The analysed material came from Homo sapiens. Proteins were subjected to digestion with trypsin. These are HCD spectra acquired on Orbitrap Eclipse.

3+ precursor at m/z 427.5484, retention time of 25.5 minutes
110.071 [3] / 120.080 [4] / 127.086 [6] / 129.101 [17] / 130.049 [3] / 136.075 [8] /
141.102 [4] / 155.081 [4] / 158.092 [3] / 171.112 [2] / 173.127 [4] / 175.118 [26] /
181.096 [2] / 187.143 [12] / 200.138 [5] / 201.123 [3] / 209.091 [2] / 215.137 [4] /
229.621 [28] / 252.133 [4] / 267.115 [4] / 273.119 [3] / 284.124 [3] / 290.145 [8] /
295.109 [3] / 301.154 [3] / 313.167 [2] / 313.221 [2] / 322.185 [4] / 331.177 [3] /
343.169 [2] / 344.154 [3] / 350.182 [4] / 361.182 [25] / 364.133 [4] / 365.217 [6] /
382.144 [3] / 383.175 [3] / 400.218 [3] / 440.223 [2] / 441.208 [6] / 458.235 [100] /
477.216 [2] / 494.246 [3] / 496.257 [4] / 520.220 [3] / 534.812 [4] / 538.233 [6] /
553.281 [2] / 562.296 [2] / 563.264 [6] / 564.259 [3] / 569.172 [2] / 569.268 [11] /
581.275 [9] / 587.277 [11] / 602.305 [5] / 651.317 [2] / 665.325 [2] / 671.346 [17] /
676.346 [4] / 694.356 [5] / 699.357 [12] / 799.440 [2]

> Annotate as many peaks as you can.
175.118 is y1 +R, 290.145 is y2 +D, 361.182 is y3 +A, 181.096 is y3++, 458.235 is y4 +P, 229.621 is y4++, 587.277 is y5 +E, 200.138 is b2 +AK, 331.177 is b3 +M, 494.246 is b4 +Y, 581.275 is b5 +S, 694.356 is b6 +I, 496.257 is b9++ +EPA, 158.092 is y1-NH3, 273.119 is y2-NH3, 343.169 is y3-H2O, 344.154 is y3-NH3, 440.223 is y4-H2O, 441.208 is y4-NH3, 569.268 is y5-H2O, 313.167 is b3-H2O, 477.216 is b4-NH3, 563.264 is b5-H2O, 676.346 is b6-H2O, 553.281 is a5, 173.127 is internal SI-CO, 201.123 is internal SI, 267.115 is internal MY-CO, 284.124 is internal PAD, 295.109 is internal MY, 364.133 is internal MYS-H2O, 382.144 is internal MYS, 136.075 is immonium Y

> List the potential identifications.
  AKMYSIEPADR (prob. 99%)

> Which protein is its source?
Ubiquitin-like modifier-activating enzyme 6 (UBA6, A0AVT1), residues 870 to 880.

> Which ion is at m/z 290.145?
The ion observed at m/z 290.145 is y2. It represents the last 2 residues (DR), charge 1+.